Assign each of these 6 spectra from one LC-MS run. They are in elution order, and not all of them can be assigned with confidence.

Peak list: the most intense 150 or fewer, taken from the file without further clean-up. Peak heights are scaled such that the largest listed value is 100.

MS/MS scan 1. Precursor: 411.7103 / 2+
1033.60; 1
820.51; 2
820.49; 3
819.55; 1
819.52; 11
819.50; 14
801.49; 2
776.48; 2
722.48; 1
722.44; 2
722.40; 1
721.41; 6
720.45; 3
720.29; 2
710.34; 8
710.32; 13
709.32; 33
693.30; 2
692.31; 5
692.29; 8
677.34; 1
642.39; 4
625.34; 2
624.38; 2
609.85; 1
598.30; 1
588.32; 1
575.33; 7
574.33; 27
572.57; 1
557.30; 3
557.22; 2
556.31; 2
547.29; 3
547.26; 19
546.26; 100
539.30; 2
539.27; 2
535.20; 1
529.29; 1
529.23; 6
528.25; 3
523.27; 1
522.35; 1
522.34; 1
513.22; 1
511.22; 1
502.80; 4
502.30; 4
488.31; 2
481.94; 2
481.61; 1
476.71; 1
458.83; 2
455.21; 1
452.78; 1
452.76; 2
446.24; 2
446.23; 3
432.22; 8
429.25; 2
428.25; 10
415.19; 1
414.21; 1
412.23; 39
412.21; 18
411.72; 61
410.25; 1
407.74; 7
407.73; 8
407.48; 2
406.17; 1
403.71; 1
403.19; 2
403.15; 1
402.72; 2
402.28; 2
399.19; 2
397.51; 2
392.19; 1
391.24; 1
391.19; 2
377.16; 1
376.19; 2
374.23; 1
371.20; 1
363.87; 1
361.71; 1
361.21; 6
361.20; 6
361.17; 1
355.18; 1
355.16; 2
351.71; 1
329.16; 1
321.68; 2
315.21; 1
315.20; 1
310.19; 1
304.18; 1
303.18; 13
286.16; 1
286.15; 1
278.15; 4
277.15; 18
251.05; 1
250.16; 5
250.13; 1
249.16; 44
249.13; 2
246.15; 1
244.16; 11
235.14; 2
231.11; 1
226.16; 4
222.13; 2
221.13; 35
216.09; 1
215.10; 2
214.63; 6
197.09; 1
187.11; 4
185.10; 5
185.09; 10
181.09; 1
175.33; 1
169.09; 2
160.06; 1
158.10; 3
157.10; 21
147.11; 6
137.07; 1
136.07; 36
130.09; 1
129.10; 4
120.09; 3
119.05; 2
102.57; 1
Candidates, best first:
  LYNEGAR (fair)
Ions assigned:
* 246.15 = y_2
* 303.18 = y_3
* 432.22 = y_4
* 546.26 = y_5
* 709.32 = y_6
* 355.16 = y_6 2+
* 277.15 = b_2
* 391.19 = b_3
* 286.15 = y_3-NH3
* 414.21 = y_4-H2O
* 415.19 = y_4-NH3
* 528.25 = y_5-H2O
* 529.23 = y_5-NH3
* 692.31 = y_6-NH3
* 249.16 = a_2
* 403.19 = precursor-NH3 2+
* 136.07 = imm Y
* 250.16 = a_2 iso1
* 278.15 = b_2 iso1
* 304.18 = y_3 iso1
* 392.19 = b_3 iso1
* 547.26 = y_5 iso1
* 693.30 = y_6-NH3 iso1
* 710.32 = y_6 iso1

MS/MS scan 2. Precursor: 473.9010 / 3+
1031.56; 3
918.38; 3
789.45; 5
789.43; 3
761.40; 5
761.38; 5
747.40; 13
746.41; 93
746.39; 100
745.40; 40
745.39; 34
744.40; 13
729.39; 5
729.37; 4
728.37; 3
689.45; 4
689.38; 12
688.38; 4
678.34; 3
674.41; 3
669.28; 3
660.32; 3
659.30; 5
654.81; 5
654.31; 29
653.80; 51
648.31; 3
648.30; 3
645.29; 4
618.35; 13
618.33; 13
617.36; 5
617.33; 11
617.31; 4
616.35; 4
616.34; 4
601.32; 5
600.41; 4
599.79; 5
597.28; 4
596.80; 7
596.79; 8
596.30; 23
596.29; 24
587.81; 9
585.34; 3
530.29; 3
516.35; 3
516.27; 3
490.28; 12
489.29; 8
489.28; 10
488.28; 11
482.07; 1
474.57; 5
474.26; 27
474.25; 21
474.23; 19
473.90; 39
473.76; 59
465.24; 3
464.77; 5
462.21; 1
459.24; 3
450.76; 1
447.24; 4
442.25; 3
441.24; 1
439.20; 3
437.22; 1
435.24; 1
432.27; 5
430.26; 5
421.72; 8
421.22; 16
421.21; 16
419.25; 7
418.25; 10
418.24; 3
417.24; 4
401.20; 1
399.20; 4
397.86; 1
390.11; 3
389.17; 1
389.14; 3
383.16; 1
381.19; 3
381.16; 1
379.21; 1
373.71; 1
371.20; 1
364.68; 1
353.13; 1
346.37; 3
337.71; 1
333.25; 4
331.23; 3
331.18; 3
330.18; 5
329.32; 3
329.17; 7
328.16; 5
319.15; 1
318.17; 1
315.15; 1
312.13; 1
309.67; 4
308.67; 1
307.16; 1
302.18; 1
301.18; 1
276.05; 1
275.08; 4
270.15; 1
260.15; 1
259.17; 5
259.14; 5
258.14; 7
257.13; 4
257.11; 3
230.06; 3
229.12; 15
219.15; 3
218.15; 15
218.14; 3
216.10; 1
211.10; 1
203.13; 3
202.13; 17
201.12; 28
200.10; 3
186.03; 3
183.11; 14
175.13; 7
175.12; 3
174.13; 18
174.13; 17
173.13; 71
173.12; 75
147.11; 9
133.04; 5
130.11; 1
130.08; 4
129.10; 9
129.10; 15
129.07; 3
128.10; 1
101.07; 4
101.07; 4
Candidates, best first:
  LDC[Carbamidomethyl]NQDNKTLAK (good)
Ions assigned:
* 147.11 = y_1
* 218.15 = y_2
* 331.23 = y_3
* 432.27 = y_4
* 674.41 = y_6
* 337.71 = y_6 2+
* 789.45 = y_7
* 459.24 = y_8 2+
* 1031.56 = y_9
* 516.27 = y_9 2+
* 596.29 = y_10 2+
* 397.86 = y_10 3+
* 653.80 = y_11 2+
* 229.12 = b_2
* 389.14 = b_3
* 129.10 = y_1-H2O
* 130.08 = y_1-NH3
* 101.07 = y_2-NH3 2+
* 645.29 = y_11-NH3 2+
* 201.12 = a_2
* 473.90 = precursor 3+
* 101.07 = imm Q
* 133.04 = imm C(cam)
* 219.15 = y_2 iso1
* 474.23 = precursor 3+ iso1
* 474.25 = precursor 3+ iso1
* 474.57 = precursor 3+ iso2
* 596.79 = y_10 2+ iso1
* 597.28 = y_10 2+ iso2
* 654.31 = y_11 2+ iso1
* 654.81 = y_11 2+ iso2

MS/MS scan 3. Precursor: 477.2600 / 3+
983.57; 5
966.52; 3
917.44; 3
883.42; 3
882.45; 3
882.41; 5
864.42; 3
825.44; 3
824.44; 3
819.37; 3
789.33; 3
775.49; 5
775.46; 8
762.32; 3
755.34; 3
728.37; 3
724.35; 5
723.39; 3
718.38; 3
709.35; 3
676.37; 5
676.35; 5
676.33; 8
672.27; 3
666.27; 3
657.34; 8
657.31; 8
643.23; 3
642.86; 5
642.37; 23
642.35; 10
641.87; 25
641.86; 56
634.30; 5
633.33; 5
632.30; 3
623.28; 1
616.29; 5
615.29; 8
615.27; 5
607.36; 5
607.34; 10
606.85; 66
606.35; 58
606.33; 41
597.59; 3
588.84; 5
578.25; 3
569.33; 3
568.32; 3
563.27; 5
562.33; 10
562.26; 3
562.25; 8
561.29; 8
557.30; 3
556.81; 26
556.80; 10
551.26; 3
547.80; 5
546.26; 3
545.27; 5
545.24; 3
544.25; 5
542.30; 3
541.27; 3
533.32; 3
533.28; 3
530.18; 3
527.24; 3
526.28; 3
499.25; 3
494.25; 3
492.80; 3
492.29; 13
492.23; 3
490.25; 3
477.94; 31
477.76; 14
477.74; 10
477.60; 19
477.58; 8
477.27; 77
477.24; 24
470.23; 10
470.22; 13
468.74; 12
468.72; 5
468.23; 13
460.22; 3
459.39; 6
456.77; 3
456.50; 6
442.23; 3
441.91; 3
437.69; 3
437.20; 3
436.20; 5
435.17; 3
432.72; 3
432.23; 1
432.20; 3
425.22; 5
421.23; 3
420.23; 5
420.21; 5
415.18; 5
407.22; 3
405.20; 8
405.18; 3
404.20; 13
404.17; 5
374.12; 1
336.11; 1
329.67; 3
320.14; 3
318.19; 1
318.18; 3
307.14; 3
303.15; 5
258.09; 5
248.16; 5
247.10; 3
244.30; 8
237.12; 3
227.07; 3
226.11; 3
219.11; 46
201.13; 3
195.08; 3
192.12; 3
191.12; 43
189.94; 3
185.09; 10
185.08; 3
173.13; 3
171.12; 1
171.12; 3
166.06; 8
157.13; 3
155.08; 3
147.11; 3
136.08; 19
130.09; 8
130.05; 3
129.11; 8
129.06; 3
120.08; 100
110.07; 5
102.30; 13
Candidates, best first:
  FAVEAHNKLTATK (good)
Ions assigned:
* 147.11 = y_1
* 248.16 = y_2
* 420.23 = y_4
* 533.32 = y_5
* 775.46 = y_7
* 456.77 = y_8 2+
* 983.57 = y_9
* 492.29 = y_9 2+
* 556.81 = y_10 2+
* 606.35 = y_11 2+
* 641.86 = y_12 2+
* 219.11 = b_2
* 318.18 = b_3
* 642.35 = b_12 2+
* 130.09 = y_1-NH3
* 966.52 = y_9-NH3
* 547.80 = b_10-NH3 2+
* 633.33 = b_12-H2O 2+
* 191.12 = a_2
* 477.27 = precursor 3+
* 171.12 = internal-AV
* 110.07 = imm H
* 120.08 = imm F
* 192.12 = a_2 iso1
* 421.23 = y_4 iso1
* 477.60 = precursor 3+ iso1
* 477.94 = precursor 3+ iso2
* 492.80 = y_9 2+ iso1
* 606.85 = y_11 2+ iso1
* 607.34 = y_11 2+ iso2
* 642.37 = y_12 2+ iso1
* 642.86 = y_12 2+ iso2

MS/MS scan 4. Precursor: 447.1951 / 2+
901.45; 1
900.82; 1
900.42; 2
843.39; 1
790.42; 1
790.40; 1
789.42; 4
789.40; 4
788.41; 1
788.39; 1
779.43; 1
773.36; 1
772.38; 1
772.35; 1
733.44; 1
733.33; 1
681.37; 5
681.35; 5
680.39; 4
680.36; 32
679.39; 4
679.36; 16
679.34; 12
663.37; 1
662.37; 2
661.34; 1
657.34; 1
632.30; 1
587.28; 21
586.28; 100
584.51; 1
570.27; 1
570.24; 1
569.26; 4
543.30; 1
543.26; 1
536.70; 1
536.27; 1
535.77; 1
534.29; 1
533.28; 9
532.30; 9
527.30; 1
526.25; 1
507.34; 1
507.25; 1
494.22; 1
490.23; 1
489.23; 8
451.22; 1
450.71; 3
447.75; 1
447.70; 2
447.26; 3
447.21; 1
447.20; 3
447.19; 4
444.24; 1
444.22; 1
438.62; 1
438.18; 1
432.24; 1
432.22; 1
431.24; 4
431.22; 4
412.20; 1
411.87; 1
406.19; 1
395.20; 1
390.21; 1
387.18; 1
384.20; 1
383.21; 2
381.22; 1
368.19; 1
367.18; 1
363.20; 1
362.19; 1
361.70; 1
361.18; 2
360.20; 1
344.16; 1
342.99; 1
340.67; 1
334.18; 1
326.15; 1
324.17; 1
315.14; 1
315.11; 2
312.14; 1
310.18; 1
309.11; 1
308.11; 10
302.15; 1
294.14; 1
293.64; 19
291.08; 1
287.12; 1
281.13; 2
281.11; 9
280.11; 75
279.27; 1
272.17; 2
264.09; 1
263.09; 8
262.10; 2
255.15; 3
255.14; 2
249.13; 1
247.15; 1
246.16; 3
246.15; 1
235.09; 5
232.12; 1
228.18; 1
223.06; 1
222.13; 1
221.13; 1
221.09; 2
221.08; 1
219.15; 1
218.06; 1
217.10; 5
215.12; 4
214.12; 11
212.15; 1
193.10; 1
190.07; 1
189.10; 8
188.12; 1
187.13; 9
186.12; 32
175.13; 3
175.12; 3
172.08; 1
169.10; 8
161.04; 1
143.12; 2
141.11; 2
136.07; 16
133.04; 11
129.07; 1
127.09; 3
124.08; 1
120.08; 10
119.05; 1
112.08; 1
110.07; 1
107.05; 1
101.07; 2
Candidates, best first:
  C[Carbamidomethyl]FPGC[Carbamidomethyl]PR (good)
Ions assigned:
* 175.12 = y_1
* 272.17 = y_2
* 432.22 = y_3
* 489.23 = y_4
* 586.28 = y_5
* 293.64 = y_5 2+
* 733.33 = y_6
* 367.18 = y_6 2+
* 308.11 = b_2
* 255.15 = y_2-NH3
* 569.26 = y_5-NH3
* 133.04 = a_1
* 280.11 = a_2
* 438.18 = precursor-H2O 2+
* 447.19 = precursor 2+
* 190.07 = internal-GC[Carbamidomethyl]-CO
* 218.06 = internal-GC[Carbamidomethyl]
* 302.15 = internal-FPG
* 315.11 = internal-PGC[Carbamidomethyl]
* 120.08 = imm F
* 281.11 = a_2 iso1
* 294.14 = y_5 2+ iso1
* 309.11 = b_2 iso1
* 490.23 = y_4 iso1
* 570.27 = y_5-NH3 iso1
* 587.28 = y_5 iso1

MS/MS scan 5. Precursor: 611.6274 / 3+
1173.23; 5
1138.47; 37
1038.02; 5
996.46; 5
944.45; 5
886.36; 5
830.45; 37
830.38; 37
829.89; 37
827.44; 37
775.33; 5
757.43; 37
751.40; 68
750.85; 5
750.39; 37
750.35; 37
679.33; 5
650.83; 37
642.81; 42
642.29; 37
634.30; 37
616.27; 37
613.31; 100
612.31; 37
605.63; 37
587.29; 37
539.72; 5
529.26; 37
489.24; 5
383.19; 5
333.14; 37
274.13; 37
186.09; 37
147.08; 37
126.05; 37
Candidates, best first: unknown

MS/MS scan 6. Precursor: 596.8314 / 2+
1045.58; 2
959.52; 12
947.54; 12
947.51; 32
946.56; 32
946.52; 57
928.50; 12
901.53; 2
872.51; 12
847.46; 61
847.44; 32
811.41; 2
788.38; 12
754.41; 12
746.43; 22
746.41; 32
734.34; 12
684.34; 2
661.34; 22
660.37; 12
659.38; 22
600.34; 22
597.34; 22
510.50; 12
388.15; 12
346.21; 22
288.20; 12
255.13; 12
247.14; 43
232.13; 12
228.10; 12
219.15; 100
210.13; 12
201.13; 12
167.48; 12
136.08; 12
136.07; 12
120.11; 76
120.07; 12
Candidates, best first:
  FVVTSNGEVLK (good)
Ions assigned:
* 659.38 = y_6
* 746.41 = y_7
* 847.46 = y_8
* 946.52 = y_9
* 1045.58 = y_10
* 247.14 = b_2
* 346.21 = b_3
* 928.50 = y_9-H2O
* 219.15 = a_2
* 201.13 = internal-VT
* 388.15 = internal-SNGE
* 660.37 = y_6 iso1

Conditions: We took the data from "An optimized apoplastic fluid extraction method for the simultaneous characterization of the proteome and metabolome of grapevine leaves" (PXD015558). The material is from Vitis vinifera. The study optimises a vacuum-infiltration-centrifugation method to extract apoplastic fluid from grapevine leaves for simultaneous proteome and metabolome profiling. Two cultivars, Trincadeira and Regent, were sampled from clonal plants. Proteins were fractionated by 1D gel and digested in-gel. Experimental condition: material: leaf apoplastic fluid; extract: apoplastic proteins, methanol/ammonium acetate precipitated, in-gel trypsin digest. The proteins had been digested by trypsin. Acquisition was done on TripleTOF 6600.